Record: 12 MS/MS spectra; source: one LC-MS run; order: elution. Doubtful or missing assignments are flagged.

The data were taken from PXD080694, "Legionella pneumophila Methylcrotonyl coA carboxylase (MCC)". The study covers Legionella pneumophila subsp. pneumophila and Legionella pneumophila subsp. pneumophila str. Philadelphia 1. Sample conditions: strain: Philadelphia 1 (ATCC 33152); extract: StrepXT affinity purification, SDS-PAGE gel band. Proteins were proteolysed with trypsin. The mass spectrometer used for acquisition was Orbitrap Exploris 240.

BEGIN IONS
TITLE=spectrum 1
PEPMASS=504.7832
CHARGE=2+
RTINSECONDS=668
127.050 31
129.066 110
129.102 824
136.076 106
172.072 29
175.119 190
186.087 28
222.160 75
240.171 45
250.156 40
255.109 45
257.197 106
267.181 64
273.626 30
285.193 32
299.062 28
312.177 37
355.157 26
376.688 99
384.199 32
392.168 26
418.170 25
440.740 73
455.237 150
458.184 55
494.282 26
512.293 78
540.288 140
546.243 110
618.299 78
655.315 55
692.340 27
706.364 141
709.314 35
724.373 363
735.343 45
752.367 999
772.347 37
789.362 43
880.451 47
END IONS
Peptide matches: {"KKPDS(+27.99)IHR": "45%", "KKPDS(+27.99)LHR": "45%"}
The sequence fits with Ile and with Leu.
Assigned peaks (top candidate):
175.119	y1
240.171	b2-NH3
257.197	b2
312.177	y2
376.688	y6(2+)
540.288	y4
655.315	y5
735.343	y6-NH3
752.367	y6

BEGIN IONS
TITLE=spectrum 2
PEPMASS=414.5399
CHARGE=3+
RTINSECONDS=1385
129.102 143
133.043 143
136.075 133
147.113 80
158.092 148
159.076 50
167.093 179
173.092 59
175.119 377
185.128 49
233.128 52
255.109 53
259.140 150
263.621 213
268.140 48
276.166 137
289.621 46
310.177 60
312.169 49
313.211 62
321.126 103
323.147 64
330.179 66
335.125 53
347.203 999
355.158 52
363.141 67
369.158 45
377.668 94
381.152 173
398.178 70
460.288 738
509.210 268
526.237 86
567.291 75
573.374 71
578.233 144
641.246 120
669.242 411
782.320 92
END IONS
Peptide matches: {"(+57.02)-DAHQC(+57.02)LIATR": "45%", "DAH(+57.02)QC(+57.02)LIATR": "20%", "D(+57.02)AHQC(+57.02)LIATR": "10%"}
Too few site-determining ions to place the modification firmly.
Assigned peaks (top candidate):
133.043	immonium C(cam)
158.092	y1-NH3
173.092	internal AT
175.119	y1
185.128	internal IA
255.109	b4(2+)
259.140	y2-NH3
276.166	y2
330.179	y3-NH3
335.125	b5(2+)
347.203	y3
363.141	b3-H2O
381.152	b3
460.288	y4
509.210	b4
573.374	y5
641.246	a5
669.242	b5
782.320	b6

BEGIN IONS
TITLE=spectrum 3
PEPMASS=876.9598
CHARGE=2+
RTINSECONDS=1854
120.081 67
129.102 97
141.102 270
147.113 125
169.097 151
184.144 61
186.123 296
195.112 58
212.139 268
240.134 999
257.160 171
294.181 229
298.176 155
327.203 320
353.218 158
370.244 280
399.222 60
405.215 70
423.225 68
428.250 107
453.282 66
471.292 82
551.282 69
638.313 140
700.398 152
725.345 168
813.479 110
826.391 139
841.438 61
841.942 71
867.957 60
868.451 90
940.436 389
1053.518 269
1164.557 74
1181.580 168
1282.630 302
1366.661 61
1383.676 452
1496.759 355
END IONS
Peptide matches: {"AK(+57.02)LTTQINTSSQEFK": "55%", "(+57.02)-AKLTTQINTSSQEFK": "20%"}
Too few site-determining ions to place the modification firmly.
Assigned peaks (top candidate):
120.081	immonium F
129.102	y1-H2O
147.113	y1
240.134	b2-NH3
257.160	b2
294.181	y2
353.218	b3-NH3
370.244	b3
405.215	y3-H2O
423.225	y3
453.282	b4-H2O
471.292	b4
551.282	y4
638.313	y5
700.398	b6
725.345	y6
813.479	b7
826.391	y7
841.438	y14(2+)
841.942	y14(2+) isotope
867.957	precursor-H2O(2+)
868.451	precursor-NH3(2+)
940.436	y8
1053.518	y9
1164.557	y10-NH3
1181.580	y10
1282.630	y11
1383.676	y12
1496.759	y13

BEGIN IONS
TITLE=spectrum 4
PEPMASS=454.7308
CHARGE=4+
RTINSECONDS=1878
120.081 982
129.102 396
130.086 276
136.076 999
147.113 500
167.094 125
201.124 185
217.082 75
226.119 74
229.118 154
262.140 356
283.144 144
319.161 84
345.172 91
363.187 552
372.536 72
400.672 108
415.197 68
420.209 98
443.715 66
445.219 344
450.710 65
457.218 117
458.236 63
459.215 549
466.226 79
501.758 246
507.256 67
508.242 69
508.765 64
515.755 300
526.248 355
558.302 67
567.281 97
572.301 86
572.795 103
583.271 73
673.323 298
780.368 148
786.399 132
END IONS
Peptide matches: {"VENK(+57.02)DHHLIFYTDK": "30%", "VENKDH(+57.02)HLIFYTDK": "20%", "VENKD(+57.02)HHLIFYTDK": "10%", "VENKDHH(+57.02)LIFYTDK": "10%"}
Too few site-determining ions to place the modification firmly.
Assigned peaks (top candidate):
120.081	immonium F
129.102	y1-H2O
130.086	y1-NH3
136.076	immonium Y
147.113	y1
201.124	a2
217.082	internal TD
229.118	b2
262.140	y2
345.172	y3-H2O
363.187	y3
415.197	internal NK(+57.02)D
450.710	b7-NH3(2+)
459.215	b7(2+)
508.242	y4-H2O
515.755	b8(2+)
526.248	y4
572.301	b9(2+)
673.323	y5
780.368	b6
786.399	y6

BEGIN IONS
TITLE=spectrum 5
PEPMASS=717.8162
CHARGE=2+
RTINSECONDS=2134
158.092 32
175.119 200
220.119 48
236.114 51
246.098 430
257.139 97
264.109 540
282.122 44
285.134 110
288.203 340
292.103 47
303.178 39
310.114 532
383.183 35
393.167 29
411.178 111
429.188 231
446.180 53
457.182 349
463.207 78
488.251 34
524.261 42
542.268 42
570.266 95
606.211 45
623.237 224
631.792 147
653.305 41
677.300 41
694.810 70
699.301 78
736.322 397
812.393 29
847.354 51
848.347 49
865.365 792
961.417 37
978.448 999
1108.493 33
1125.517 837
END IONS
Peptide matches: {"(+27.99)-GSHFIELC(+57.02)C(+57.02)QR": "55%", "GS(+27.99)HFIELC(+57.02)C(+57.02)QR": "35%"}
Too few site-determining ions to place the modification firmly.
Assigned peaks (top candidate):
158.092	y1-NH3
175.119	y1
257.139	internal HF-CO
282.122	a3
285.134	internal HF
292.103	b3-H2O
303.178	y2
310.114	b3
429.188	a4
446.180	y3-NH3
457.182	b4
463.207	y3
542.268	a5
570.266	b5
606.211	y4-NH3
623.237	y4
631.792	y9(2+)
736.322	y5
812.393	b7
847.354	y6-H2O
865.365	y6
961.417	y7-NH3
978.448	y7
1108.493	y8-NH3
1125.517	y8

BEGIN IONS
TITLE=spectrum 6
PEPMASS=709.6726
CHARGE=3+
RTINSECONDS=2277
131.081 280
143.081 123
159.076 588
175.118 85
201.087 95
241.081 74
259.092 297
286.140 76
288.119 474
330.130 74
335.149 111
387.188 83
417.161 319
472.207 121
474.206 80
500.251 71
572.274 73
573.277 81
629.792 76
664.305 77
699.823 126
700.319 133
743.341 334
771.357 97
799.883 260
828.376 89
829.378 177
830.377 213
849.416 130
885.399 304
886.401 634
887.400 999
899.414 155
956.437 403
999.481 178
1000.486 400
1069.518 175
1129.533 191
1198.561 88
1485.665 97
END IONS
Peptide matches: {"AATGEIISAE(+57.02)ELGGAEVHC(+57.02)R": "20%", "AATGEIISAEE(+57.02)LGGAEVHC(+57.02)R": "20%", "AATGE(+57.02)IISAEELGGAEVHC(+57.02)R": "10%"}
Too few site-determining ions to place the modification firmly.
Assigned peaks (top candidate):
143.081	b2
175.118	y1
286.140	y4(2+)
288.119	internal TGE
335.149	y2
472.207	y3
700.319	y5
771.357	y6
828.376	y7
849.416	y15(2+)
885.399	y8
1000.486	b10
1129.533	b11

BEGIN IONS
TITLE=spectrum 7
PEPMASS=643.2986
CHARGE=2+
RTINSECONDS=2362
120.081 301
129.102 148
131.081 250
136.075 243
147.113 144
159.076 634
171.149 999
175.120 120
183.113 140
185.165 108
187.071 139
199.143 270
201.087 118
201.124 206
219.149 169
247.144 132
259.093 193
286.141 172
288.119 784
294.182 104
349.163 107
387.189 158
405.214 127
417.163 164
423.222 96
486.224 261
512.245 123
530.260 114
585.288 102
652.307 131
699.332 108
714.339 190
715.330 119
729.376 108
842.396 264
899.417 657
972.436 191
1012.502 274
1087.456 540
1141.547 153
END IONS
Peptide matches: unknown

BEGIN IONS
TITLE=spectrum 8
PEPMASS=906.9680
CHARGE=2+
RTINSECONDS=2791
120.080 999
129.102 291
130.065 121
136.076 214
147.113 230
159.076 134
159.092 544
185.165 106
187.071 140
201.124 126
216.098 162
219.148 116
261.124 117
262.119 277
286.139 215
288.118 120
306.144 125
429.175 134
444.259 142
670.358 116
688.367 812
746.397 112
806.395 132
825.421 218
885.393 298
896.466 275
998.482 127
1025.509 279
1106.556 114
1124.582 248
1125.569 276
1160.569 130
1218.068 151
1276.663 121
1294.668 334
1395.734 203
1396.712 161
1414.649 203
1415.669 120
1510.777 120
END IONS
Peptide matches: {"GVFNTGLVEAHPEW(+15.99)LK": "60%", "GVFNTGLVEAHP(+15.99)EWLK": "15%"}
Too few site-determining ions to place the modification firmly.
Assigned peaks (top candidate):
120.080	immonium F
129.102	a2
147.113	y1
159.076	internal TG
159.092	immonium W
216.098	internal NT
262.119	internal FN
429.175	internal PEW(+15.99)
444.259	y3-H2O
670.358	y5-H2O
688.367	y5
746.397	y13-H2O(2+)
825.421	y6
896.466	y7
1025.509	y8
1106.556	y9-H2O
1124.582	y9
1125.569	b11
1276.663	y11-H2O
1294.668	y11
1395.734	y12

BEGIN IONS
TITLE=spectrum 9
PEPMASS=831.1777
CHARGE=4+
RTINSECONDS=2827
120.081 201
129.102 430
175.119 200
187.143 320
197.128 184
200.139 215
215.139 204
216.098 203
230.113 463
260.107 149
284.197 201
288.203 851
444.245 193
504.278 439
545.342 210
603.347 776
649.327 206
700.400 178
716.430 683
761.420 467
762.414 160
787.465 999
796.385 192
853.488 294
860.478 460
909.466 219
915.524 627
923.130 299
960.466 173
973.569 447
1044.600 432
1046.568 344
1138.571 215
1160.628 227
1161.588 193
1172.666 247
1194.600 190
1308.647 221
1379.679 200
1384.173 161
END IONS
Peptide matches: unknown

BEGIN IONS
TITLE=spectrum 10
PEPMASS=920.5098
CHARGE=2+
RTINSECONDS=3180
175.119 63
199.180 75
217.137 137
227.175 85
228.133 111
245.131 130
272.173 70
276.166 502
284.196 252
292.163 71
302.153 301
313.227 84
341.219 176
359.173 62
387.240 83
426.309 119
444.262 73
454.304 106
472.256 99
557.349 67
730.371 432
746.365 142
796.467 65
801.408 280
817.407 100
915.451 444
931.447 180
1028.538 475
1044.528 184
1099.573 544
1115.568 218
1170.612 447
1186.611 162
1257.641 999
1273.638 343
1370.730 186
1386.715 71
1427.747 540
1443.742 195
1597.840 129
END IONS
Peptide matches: no reliable match

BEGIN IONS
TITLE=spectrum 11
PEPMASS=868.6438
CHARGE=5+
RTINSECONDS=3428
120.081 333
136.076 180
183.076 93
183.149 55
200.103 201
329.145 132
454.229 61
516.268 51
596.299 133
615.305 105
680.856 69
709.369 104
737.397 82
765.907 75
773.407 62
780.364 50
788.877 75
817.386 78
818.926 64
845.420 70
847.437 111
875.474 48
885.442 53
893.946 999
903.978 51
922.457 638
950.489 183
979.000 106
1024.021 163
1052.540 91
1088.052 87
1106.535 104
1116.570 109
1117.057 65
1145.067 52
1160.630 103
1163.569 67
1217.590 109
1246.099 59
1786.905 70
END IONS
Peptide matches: no reliable match

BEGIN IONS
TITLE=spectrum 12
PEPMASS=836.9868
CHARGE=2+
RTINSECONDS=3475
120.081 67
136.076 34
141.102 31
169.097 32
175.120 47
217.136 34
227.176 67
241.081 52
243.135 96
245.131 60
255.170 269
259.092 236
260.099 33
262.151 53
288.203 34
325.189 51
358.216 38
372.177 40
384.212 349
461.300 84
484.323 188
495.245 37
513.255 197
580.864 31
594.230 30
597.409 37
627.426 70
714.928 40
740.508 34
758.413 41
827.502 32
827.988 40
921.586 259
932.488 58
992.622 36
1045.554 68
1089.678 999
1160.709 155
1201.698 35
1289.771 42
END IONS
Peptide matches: {"(+27.99)-IIEEAPAPNLLPVLR": "85%"}
Assigned peaks:
141.102	internal AP-CO
169.097	internal AP
175.120	y1
227.176	a2
241.081	internal EE-H2O
243.135	internal IE
255.170	b2
259.092	internal EE
288.203	y2
325.189	internal PNL
372.177	internal IEE
384.212	b3
461.300	y8(2+)
484.323	y4
495.245	b4-H2O
513.255	b4
580.864	y11(2+)
597.409	y5
827.988	precursor-H2O(2+)
921.586	y8
992.622	y9
1089.678	y10
1160.709	y11
1289.771	y12